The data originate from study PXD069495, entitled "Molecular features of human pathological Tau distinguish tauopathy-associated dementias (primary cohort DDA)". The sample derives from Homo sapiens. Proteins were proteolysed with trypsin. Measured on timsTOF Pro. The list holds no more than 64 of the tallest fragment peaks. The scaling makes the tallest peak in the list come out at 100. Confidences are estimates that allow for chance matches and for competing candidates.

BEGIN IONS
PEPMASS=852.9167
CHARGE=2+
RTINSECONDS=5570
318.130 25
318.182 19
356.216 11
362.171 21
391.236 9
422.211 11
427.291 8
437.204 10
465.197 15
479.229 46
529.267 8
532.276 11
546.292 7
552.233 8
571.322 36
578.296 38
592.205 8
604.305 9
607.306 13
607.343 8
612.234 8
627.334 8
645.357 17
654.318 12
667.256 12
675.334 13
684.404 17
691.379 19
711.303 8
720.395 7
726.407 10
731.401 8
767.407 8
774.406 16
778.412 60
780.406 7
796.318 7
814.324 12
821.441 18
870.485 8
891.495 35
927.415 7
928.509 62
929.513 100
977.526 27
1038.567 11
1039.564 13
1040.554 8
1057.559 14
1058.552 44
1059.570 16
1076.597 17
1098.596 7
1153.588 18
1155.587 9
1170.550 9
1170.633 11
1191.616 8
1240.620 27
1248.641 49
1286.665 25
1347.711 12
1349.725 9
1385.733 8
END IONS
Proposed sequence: TTDFSDFLSIVGC(+71.04)TK
Confidence: 0.99
Chemical formula: C75H117N17O26S
Mass error: +6.6 ppm
Explained intensity: 33%
Source protein: Cysteine and histidine-rich domain-containing protein 1 (CHORDC1, Q9UHD1)
Location: 47-61
Protein's organism: Homo sapiens
Order not shown by the fragments: T1-D3, C13-K15
Annotation: 778.412 y7, 479.229 y4, 578.296 y5, 891.495 y8, 1240.620 y11, 318.130 b3, 691.379 y6, 1153.588 y10, 465.197 b4, 1039.564 y9 13C, 667.256 b6, 814.324 b7, 422.211 y3, 1038.567 y9, 437.204 a4, 552.233 b5, 927.415 b8, 796.318 b7-18
Apparently also in the isolation window: EILVGDVGVTITDPFK [z=2] - 356.216 b3, 391.236 y3, 607.306 y5, 627.334 b6, 720.395 y6, 726.407 b7, 821.441 y7, 977.526 y9, 1076.597 y10, 1191.616 y11, 1248.641 y12, 1347.711 y13